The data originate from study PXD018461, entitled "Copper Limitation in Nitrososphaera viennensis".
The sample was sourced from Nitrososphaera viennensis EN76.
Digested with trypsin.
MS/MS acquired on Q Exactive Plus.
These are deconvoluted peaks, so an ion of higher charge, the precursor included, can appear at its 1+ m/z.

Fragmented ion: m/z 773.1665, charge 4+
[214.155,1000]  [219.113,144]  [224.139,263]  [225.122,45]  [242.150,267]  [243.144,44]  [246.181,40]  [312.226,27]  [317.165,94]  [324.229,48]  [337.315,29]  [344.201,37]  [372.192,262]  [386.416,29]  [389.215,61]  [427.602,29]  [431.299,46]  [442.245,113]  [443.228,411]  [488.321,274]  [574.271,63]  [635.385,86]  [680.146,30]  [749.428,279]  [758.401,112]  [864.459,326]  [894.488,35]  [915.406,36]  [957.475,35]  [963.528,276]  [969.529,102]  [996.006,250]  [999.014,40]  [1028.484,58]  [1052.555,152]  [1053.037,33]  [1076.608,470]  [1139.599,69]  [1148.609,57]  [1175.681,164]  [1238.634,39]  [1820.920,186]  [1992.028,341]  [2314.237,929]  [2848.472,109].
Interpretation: QIFAMGKPILGIC(cam)YGHQVLVDNFGGKVK
Conf.: secure
Modified residues: carbamidomethylation on C13
Calculated mass: 3088.6354 Da
Mass error: +0.5 ppm
Protein's organism: Nitrososphaera viennensis
Annotated peaks:
214.155: a2
2314.237: y21
1076.608: y10
443.228: b4-NH3
864.459: y8
749.428: y7
963.528: y9
488.321: y5
242.150: b2
224.139: b2-H2O
372.192: b3-NH3
996.006: y18++
1820.920: y16
1175.681: y11
1052.555: y19++
219.113: internal-FA
442.245: b4-H2O
758.401: b7-H2O
2848.472: y26
969.529: b9-NH3
317.165: internal-MGK
635.385: y6
574.271: b5-NH3
389.215: b3
1148.609: y21-H2O++
324.229: internal-PIL
431.299: y4
225.122: b2-NH3
243.144: internal-GGK
999.014: b18-NH3++
246.181: y2
312.226: internal-VLV